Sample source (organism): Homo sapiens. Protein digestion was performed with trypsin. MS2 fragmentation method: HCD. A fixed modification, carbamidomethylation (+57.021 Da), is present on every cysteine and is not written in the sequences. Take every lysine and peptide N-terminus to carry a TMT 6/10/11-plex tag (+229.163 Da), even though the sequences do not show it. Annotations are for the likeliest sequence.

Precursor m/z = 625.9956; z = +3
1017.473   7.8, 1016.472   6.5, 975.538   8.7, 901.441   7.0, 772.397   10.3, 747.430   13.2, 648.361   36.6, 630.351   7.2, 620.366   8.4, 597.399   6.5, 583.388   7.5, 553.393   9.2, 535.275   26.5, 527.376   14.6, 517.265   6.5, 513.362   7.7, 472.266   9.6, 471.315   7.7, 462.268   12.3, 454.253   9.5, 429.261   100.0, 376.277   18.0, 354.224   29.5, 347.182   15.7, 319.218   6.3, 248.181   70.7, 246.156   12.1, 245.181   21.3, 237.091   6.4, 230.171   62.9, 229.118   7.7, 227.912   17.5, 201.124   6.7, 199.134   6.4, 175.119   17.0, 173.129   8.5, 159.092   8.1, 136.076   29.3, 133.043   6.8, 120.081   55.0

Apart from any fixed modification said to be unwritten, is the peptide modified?
None to report.

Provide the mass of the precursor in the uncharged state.
Take the m/z, subtract 1.00728, multiply what remains by 3, and you get 1874.965 Da.

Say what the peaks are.
120.081 (imm(F)), 136.076 (imm(Y)), 175.119 (y1+), 230.171 (cleaved tag), 462.268 (y4+), 517.265 (b3-H2O+), 535.275 (b3+), 620.366 (a4+), 630.351 (b4-H2O+), 648.361 (b4+), 747.430 (b5+), 772.397 (y6+), 901.441 (y7+), 975.538 (b7+), 1016.472 (y8+), 1017.473 (y8+ 13C)

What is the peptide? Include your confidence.
SMSLVLDEFYSSLR - firm

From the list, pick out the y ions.
y1, y4, y6, y7 and y8.